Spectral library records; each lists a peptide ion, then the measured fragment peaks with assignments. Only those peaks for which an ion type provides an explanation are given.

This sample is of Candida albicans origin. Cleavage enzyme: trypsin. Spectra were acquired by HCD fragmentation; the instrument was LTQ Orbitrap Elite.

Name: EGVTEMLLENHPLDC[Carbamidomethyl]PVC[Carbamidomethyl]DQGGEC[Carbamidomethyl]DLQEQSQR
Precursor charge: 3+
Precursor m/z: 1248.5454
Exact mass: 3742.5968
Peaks
(110.072 17) "immonium H";(169.062 18) "b2-H2O";(175.120 44) "y1";(187.072 62) "b2";(213.088 18) "int(TE-H2O)"
(231.099 36) "int(TE)";(258.146 17) "a3";(276.068 27) "int(DC[Carbamidomethyl])";(286.143 18) "b3";(303.179 30) "y2"
(357.163 19) "int(C[Carbamidomethyl]PV)";(362.141 28) "int(TEM)";(369.179 34) "b4-H2O";(387.190 17) "b4";(390.211 88) "y3"
(404.126 18) "int(C[Carbamidomethyl]DQ)";(472.190 21) "int(DC[Carbamidomethyl]PV)";(498.223 55) "b5-H2O";(516.232 25) "b5";(518.274 75) "y4"
(629.259 22) "b6-H2O";(630.278 16) "y5-NH3";(647.315 99) "y5";(742.344 29) "b7-H2O";(758.346 19) "y6-NH3"
(760.354 21) "b7";(775.374 78) "y6";(888.458 75) "y7";(1003.487 44) "y8";(1163.521 69) "y9"
(1237.515 14) "y21-NH3 2+";(1246.015 19) "y21 2+";(1253.593 26) "b11";(1292.552 22) "y10";(1349.581 45) "y11"
(1406.604 100) "y12";(1427.587 20) "y24-NH3 2+";(1517.629 25) "y13-NH3";(1518.637 27) "y13-NH3 iso1";(1534.679 33) "y13"
(1578.738 27) "b14";(1809.697 40) "y15"
$$$$
Confidence: 99%

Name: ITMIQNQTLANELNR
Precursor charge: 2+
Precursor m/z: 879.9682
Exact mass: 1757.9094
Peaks
(101.072 14) "immonium Q";(104.054 45) "immonium M";(112.088 8) "immonium R-NH3";(158.093 11) "y1-NH3";(175.120 100) "y1"
(187.145 27) "a2";(197.130 40) "b2-H2O";(215.140 41) "b2";(233.096 16) "int(TM)";(242.151 11) "int(IQ)"
(243.110 12) "int(QN)";(289.163 14) "y2";(328.171 71) "b3-H2O";(346.182 22) "b3";(402.250 12) "y3"
(531.295 12) "y4";(645.337 22) "y5";(716.372 49) "y6";(829.458 29) "y7";(930.505 43) "y8"
(1058.565 20) "y9";(1155.575 14) "y10-NH3";(1172.611 48) "y10";(1283.638 19) "y11-NH3";(1300.668 54) "y11"
(1413.750 13) "y12"
$$$$
Confidence: 99%

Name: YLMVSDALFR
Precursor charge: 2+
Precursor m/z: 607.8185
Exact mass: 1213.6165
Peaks
(104.054 8) "immonium M";(120.082 56) "immonium F";(136.077 100) "immonium Y";(175.120 12) "y1";(249.161 55) "a2"
(277.156 23) "b2";(506.312 12) "y4";(708.372 17) "y6";(807.441 17) "y7";(938.482 28) "y8"
$$$$
Confidence: 99%